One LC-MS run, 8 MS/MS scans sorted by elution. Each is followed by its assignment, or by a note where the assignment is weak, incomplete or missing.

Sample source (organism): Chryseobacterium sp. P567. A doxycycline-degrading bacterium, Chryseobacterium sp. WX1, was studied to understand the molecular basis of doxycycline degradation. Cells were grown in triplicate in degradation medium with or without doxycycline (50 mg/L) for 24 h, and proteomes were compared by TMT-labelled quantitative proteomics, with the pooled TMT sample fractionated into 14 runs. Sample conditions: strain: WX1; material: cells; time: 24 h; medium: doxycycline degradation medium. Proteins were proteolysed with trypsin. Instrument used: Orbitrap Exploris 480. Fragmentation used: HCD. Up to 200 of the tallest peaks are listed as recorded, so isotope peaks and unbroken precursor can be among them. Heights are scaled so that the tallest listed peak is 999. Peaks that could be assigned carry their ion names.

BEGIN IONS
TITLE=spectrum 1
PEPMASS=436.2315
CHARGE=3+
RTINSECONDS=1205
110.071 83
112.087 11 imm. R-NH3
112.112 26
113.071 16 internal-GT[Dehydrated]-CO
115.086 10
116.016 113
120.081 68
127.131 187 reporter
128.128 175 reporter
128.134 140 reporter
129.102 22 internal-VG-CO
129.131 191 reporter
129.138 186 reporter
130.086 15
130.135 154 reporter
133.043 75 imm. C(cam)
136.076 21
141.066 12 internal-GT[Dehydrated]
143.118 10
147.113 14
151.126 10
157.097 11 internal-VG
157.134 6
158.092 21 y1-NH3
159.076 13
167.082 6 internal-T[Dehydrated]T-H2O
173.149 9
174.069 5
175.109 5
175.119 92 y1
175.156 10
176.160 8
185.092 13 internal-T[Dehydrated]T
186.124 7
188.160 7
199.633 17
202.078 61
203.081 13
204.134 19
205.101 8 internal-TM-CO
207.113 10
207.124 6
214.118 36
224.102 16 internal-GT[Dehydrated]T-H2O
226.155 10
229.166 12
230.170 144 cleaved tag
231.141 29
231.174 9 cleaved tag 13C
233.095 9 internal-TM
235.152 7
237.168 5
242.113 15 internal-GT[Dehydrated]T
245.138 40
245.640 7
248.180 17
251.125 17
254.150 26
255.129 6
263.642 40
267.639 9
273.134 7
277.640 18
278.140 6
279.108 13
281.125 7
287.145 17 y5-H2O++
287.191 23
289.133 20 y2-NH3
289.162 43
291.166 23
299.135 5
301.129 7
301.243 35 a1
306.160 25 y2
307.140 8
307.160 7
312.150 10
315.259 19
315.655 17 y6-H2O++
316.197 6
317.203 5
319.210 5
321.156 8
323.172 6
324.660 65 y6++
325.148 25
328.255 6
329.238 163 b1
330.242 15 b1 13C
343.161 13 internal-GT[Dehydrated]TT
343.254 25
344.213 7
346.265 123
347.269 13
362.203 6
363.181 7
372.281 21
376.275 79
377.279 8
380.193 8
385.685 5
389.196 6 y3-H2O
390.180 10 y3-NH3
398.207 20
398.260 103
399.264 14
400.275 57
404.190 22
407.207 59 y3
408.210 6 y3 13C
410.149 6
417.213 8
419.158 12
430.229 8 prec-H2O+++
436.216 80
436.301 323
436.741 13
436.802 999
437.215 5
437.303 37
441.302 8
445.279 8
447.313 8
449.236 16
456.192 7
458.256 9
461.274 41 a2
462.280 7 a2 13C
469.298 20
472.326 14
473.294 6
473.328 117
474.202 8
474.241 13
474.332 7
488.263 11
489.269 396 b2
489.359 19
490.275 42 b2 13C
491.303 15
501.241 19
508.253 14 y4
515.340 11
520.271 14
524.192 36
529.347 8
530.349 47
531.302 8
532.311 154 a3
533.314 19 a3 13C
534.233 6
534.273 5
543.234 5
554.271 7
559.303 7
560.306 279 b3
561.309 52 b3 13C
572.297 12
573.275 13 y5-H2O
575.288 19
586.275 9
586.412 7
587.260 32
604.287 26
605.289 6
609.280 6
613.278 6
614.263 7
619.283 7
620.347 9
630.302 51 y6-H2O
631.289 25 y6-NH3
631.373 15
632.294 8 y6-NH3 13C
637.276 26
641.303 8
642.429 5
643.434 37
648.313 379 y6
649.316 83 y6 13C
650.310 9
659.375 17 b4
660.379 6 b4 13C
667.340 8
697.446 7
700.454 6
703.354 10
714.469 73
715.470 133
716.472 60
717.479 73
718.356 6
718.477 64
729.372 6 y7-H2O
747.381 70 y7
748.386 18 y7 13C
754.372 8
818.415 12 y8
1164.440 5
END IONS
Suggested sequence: [TMT6plex]-VC[Carbamidomethyl]AVGT[Dehydrated]TTMR
Assignment confidence: 80%
Alternatives: [TMT6plex]-VC[Carbamidomethyl]AVGTT[Dehydrated]TMR (5%)

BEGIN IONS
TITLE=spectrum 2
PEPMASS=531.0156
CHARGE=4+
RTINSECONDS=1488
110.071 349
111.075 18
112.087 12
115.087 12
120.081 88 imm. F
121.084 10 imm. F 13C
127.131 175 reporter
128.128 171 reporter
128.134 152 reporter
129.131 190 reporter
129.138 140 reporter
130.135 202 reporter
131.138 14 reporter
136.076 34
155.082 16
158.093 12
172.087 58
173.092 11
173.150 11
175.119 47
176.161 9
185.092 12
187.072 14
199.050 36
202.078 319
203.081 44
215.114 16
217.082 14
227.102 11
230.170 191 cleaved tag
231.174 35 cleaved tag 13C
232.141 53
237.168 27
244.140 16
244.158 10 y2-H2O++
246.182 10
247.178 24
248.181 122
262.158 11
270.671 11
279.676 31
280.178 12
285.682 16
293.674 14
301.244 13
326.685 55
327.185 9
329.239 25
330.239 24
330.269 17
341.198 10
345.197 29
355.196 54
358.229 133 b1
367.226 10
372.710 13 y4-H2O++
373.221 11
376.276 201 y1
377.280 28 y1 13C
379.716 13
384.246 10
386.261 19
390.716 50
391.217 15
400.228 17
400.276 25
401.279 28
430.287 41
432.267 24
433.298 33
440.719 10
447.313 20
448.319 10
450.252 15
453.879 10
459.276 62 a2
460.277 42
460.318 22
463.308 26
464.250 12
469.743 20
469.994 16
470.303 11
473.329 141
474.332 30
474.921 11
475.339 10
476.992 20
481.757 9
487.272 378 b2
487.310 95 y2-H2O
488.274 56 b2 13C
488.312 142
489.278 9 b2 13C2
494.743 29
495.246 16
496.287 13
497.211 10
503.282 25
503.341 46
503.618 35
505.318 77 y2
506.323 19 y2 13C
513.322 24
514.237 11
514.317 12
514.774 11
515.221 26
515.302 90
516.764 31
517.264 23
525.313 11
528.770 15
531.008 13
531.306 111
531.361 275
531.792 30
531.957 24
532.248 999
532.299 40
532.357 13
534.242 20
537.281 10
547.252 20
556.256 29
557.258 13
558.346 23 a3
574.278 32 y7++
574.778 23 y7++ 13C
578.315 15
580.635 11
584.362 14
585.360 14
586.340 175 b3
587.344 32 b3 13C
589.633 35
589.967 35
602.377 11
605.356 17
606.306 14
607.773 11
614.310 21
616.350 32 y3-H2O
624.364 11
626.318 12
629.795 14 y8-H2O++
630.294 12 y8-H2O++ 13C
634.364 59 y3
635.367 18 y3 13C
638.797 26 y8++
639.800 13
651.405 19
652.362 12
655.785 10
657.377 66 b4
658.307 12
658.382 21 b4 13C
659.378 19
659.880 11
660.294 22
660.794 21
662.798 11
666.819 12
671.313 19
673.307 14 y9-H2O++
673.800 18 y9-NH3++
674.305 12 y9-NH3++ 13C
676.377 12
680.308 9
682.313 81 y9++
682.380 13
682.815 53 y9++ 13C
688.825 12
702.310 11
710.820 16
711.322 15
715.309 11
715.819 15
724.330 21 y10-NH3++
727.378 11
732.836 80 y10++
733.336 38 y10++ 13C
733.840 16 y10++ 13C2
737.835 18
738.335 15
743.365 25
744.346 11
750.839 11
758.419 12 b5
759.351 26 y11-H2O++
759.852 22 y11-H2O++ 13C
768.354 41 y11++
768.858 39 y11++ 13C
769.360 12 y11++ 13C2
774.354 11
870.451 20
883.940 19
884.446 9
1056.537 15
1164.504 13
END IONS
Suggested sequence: [TMT6plex]-QEVATSEDFTQEEK[TMT6plex], carrying a sodium ion in place of a proton (+21.982 Da) at an undetermined site
Assignment confidence: 90%
Alternatives: none found

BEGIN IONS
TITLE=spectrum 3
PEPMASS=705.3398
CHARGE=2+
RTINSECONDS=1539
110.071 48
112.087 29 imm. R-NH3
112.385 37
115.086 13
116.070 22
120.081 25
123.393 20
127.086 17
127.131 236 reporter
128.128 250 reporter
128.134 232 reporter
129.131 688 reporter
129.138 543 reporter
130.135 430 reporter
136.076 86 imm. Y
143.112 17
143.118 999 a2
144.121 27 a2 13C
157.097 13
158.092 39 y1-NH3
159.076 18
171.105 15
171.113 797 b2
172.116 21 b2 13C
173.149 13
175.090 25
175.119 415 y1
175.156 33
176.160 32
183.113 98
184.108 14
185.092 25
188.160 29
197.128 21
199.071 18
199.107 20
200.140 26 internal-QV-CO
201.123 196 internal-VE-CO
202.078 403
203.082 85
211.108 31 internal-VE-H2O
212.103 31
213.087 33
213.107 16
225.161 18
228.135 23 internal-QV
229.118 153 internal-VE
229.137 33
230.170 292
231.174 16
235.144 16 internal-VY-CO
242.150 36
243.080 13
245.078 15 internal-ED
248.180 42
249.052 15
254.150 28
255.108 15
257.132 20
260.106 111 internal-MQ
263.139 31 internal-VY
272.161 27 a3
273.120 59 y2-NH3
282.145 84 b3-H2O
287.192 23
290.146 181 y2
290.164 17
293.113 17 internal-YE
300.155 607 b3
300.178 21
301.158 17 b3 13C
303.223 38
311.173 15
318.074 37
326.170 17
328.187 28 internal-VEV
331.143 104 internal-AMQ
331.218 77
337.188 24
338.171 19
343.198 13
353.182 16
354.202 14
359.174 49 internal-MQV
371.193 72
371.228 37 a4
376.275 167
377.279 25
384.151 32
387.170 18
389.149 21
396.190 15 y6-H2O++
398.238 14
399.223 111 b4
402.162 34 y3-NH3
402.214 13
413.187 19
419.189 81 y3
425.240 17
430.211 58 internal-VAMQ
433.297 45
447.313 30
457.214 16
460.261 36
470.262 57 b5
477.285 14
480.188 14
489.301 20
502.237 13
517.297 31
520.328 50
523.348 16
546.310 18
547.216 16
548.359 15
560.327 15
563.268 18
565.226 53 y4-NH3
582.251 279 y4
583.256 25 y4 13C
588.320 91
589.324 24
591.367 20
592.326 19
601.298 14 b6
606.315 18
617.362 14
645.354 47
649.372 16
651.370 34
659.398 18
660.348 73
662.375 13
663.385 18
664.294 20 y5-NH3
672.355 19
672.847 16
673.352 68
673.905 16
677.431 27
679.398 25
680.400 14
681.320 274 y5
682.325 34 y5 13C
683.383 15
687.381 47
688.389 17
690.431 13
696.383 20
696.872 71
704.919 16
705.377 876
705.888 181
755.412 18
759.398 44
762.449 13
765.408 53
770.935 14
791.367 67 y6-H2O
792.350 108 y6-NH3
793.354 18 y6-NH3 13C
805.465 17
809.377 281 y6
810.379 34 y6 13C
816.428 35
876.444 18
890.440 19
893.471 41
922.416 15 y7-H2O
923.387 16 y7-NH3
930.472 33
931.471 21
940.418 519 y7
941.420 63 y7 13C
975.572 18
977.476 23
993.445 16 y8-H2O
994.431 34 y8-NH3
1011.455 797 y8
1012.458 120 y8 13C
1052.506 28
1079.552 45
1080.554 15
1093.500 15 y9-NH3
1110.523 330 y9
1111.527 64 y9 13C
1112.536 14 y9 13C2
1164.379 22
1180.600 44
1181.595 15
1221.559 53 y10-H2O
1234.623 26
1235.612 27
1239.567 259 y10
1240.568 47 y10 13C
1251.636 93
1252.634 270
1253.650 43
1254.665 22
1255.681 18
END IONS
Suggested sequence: AVEVAMQVYEDR
Assignment confidence: 99%
Alternatives: none found
Mods: none
Bonds covered: 10 of 11
Protein match: GTPase Der (der, A0A411DK24)
Order not shown by the fragments: A1-V2

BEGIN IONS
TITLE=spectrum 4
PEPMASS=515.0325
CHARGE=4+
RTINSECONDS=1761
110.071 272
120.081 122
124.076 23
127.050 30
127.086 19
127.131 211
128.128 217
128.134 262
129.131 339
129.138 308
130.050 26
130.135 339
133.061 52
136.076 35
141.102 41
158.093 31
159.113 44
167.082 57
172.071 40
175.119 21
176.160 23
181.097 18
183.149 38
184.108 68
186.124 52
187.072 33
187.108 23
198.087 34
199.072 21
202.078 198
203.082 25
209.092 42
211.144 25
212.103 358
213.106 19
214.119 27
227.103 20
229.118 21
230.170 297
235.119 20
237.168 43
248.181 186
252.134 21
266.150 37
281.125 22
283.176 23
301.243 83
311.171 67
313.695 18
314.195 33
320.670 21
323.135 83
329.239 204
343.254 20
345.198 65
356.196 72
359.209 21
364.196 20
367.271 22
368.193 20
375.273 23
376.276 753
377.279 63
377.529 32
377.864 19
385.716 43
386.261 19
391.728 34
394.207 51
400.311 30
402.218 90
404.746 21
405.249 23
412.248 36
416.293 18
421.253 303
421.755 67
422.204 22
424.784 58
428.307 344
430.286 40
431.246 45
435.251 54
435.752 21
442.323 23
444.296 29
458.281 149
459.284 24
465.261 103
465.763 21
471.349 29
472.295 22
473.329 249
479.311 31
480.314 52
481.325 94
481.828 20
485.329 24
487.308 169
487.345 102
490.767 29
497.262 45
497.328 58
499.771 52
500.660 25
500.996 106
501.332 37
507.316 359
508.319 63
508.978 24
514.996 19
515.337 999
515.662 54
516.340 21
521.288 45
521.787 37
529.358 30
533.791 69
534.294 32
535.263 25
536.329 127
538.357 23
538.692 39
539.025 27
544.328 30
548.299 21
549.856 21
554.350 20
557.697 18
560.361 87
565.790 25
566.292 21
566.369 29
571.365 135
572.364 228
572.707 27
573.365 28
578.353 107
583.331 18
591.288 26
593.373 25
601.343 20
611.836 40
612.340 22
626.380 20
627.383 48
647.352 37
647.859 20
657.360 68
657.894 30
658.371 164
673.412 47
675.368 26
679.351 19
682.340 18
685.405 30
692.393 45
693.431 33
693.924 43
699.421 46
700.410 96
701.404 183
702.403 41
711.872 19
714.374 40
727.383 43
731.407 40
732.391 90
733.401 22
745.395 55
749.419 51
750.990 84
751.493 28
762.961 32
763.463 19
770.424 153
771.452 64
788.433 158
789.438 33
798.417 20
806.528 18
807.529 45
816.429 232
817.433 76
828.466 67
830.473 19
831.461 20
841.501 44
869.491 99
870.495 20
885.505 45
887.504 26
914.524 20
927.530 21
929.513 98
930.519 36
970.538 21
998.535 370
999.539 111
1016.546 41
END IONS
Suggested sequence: no confident match

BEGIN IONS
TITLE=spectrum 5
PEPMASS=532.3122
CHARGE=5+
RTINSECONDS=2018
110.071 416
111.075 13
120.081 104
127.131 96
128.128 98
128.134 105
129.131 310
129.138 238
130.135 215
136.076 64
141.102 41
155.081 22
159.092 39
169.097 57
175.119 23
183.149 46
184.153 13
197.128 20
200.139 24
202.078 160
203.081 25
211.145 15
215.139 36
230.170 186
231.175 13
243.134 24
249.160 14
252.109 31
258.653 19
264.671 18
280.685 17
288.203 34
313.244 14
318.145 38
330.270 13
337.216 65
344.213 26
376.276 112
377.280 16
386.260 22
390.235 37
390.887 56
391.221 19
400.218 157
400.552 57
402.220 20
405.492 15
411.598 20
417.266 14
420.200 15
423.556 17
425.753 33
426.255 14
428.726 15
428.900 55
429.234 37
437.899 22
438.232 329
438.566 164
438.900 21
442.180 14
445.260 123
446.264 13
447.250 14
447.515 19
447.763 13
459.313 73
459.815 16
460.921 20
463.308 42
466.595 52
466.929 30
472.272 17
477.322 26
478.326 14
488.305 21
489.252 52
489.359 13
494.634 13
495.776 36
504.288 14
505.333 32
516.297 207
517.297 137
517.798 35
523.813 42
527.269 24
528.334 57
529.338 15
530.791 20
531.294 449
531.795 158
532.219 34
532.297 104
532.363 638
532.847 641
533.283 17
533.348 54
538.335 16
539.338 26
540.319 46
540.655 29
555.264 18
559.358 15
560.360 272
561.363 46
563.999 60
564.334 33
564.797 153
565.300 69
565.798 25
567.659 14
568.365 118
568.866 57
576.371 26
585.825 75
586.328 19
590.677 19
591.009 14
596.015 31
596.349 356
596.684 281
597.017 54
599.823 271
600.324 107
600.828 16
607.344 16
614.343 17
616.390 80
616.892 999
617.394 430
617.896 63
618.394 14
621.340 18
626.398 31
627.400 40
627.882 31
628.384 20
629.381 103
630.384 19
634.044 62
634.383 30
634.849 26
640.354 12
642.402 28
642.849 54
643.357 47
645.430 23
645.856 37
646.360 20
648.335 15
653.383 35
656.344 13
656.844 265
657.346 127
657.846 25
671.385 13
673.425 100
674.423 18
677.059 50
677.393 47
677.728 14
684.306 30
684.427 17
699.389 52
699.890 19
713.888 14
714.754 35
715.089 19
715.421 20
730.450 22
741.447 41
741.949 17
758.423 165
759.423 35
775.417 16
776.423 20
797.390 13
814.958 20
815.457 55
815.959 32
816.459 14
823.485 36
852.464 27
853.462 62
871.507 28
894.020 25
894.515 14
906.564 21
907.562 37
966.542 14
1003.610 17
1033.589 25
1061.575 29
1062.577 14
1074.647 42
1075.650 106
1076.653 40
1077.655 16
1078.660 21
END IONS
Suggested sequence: no reliable match

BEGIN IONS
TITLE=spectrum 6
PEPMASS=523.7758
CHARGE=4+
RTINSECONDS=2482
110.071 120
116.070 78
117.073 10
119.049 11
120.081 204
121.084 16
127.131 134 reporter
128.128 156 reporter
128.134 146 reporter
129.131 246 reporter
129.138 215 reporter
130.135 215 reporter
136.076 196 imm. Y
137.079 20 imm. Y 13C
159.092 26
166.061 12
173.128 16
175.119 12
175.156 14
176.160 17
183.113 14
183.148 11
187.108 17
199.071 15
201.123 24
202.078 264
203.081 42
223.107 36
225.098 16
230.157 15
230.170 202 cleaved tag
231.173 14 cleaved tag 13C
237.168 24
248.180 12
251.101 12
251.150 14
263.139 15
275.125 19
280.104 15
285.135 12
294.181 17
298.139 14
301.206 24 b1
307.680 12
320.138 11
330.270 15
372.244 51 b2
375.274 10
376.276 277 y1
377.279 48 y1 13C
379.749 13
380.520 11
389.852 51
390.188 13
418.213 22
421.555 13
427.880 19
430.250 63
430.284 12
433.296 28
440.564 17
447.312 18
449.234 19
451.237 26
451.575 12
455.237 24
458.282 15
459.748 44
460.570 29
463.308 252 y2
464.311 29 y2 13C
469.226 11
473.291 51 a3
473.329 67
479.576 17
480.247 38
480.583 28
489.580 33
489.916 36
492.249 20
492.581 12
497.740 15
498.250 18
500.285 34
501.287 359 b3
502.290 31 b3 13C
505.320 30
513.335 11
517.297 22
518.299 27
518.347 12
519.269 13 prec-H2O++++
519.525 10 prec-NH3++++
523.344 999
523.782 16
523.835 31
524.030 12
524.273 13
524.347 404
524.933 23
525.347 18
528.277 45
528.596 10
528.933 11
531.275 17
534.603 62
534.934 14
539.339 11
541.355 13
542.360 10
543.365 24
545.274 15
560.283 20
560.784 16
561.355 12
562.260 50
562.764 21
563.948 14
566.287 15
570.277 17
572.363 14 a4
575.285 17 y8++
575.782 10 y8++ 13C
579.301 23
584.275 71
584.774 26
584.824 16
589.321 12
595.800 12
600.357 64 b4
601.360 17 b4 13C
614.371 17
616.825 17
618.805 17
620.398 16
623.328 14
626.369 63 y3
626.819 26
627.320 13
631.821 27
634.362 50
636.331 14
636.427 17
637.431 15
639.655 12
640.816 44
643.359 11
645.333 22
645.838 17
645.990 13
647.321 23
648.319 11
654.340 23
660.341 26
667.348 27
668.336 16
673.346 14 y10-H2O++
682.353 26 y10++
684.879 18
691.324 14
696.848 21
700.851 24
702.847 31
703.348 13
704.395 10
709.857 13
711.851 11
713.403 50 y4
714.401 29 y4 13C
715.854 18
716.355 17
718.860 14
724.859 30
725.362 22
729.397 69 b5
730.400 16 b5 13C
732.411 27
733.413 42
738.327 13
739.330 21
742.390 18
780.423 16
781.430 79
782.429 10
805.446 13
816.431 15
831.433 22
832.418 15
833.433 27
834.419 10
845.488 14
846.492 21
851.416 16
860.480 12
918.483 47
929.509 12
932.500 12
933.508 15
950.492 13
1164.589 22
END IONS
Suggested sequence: [TMT6plex]-AAEVETLGELVSYSK[TMT6plex] + a calcium ion in place of two protons (+37.947 Da) (site open)
Assignment confidence: 90%
Alternatives: none found

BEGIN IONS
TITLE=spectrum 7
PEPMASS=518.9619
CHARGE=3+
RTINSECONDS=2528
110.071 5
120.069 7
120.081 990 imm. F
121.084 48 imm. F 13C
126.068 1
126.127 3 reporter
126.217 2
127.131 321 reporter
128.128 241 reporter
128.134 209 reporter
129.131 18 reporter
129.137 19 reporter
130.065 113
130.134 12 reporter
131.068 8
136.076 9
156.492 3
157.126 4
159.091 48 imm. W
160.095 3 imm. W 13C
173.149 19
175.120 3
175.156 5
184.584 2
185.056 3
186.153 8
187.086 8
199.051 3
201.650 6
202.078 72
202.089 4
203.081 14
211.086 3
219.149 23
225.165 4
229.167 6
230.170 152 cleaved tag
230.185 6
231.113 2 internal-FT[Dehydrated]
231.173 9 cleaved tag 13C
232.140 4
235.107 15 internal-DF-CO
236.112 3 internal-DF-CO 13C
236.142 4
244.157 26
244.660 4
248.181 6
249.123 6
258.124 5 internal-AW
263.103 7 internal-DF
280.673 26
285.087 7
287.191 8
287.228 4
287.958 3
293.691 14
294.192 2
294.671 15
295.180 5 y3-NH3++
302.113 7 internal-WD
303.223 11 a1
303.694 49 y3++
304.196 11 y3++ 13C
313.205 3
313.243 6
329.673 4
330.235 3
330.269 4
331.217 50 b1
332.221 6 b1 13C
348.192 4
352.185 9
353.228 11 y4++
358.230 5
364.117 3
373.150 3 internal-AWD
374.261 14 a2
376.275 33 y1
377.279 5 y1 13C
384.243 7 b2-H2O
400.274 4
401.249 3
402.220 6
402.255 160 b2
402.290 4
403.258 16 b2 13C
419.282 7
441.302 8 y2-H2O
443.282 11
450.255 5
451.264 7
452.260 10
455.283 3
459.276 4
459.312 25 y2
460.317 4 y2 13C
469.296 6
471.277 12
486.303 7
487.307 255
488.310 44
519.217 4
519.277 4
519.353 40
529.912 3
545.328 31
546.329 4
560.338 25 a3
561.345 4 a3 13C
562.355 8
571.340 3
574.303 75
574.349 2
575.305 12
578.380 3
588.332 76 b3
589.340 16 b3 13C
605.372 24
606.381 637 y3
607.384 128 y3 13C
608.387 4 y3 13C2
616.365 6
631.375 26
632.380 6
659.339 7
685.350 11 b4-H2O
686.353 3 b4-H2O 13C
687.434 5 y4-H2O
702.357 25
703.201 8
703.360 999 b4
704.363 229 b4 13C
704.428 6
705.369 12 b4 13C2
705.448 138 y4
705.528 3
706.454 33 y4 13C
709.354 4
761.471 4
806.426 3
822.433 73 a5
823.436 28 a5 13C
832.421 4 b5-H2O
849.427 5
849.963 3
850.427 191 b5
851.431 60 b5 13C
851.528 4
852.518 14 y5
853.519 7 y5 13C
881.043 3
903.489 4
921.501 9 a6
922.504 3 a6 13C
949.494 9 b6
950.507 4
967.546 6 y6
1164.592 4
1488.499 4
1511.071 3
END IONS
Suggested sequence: [TMT6plex]-TAWDFVFT[Dehydrated]K[TMT6plex]
Assignment confidence: 90%
Alternatives: none found
Mods: a TMT 6/10/11-plex tag on the N-terminus, dehydration on T8 and a TMT 6/10/11-plex tag on K9
Bonds covered: 8 of 8
Protein match: T9SS type A sorting domain-containing protein (EU348_08870, A0A411DLN1)
Order not shown by the fragments: none

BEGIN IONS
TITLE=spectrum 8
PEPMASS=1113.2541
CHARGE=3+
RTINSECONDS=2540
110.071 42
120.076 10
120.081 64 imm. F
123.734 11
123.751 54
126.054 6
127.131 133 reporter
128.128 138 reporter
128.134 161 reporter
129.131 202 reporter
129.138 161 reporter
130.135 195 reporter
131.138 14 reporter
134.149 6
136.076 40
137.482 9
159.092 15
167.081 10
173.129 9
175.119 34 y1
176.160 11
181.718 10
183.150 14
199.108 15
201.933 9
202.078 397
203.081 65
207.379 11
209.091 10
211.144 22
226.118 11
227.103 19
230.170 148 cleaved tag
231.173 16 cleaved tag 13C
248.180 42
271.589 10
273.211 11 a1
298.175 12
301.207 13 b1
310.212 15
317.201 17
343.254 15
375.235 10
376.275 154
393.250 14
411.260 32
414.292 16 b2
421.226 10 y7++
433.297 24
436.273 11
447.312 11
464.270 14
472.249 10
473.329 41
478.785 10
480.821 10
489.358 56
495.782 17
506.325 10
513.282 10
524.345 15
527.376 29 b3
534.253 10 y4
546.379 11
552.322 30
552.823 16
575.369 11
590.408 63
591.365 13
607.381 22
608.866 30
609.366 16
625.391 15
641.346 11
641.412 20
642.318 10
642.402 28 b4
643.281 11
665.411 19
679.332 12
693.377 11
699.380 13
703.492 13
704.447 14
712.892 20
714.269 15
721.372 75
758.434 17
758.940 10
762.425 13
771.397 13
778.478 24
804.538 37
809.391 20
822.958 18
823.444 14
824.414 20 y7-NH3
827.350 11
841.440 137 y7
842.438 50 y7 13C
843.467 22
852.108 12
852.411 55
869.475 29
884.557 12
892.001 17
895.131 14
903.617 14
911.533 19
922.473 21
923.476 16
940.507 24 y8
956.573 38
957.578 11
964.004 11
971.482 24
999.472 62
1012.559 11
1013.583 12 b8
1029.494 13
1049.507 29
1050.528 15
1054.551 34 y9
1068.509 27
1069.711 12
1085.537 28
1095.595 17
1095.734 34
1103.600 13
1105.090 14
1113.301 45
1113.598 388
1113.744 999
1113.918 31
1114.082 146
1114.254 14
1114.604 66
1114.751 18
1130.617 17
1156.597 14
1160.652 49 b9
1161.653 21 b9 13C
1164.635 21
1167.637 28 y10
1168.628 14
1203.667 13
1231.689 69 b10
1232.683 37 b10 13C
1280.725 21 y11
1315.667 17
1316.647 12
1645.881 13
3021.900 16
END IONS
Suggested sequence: [TMT6plex]-AIIN[Deamidated]SNLGFAPSNN[Deamidated]GENIILNVPPLTEER
Assignment confidence: 55%
Alternatives: [TMT6plex]-AIINSN[Deamidated]LGFAPSNN[Deamidated]GENIILNVPPLTEER (15%); [TMT6plex]-AIIN[Deamidated]SNLGFAPSN[Deamidated]NGENIILNVPPLTEER (10%); [TMT6plex]-AIIN[Deamidated]SNLGFAPSNNGEN[Deamidated]IILNVPPLTEER (10%)
Protein match: Ribosome-recycling factor (frr, A0A411DTN5)